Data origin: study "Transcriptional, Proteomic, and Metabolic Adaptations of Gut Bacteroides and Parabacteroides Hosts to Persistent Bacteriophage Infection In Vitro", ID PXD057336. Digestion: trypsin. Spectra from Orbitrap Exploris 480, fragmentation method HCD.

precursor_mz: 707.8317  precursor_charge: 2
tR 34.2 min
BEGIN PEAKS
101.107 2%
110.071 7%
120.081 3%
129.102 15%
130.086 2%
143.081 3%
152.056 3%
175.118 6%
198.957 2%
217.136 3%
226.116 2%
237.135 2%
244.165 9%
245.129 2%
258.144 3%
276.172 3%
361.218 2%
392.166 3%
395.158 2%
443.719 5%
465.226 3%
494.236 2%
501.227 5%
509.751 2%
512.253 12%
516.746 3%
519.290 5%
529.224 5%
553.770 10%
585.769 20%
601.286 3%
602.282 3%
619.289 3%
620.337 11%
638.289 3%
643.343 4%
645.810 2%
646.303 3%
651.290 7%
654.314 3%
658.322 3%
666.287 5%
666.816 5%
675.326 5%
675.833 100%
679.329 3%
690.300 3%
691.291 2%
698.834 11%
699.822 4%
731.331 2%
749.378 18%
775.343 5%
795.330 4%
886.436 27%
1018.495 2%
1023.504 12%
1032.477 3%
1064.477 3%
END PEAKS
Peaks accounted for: 175.118 -> y1 +R, 361.218 -> y3 +SV, 519.290 -> y5 +SA, 620.337 -> y6 +T, 749.378 -> y7 +E, 886.436 -> y8 +H, 443.719 -> y8(2+), 1023.504 -> y9 +H, 512.253 -> y9(2+), 585.769 -> y10(2+) +M[Oxidation], 651.290 -> y11(2+) +M, 245.129 -> b2 +LM, 392.166 -> b3 +M[Oxidation], 529.224 -> b4 +H, 666.287 -> b5 +H, 795.330 -> b6 +E, 553.770 -> y10-CH4SO(2+), 619.289 -> y11-CH4SO(2+), 465.226 -> b4-CH4SO, 602.282 -> b5-CH4SO, 731.331 -> b6-CH4SO, 217.136 -> a2, 638.289 -> a5, 675.833 -> parent-CH4SO(2+), 698.834 -> parent-H2O(2+), 258.144 -> internal ASV, 110.071 -> immonium H
Call: LMM[Oxidation]HHETSASVR
Estimated confidence: 99%
Monoisotopic mass: 1413.6493 Da
Error: -0.3 ppm
Backbone bonds with an ion: 9 of 11
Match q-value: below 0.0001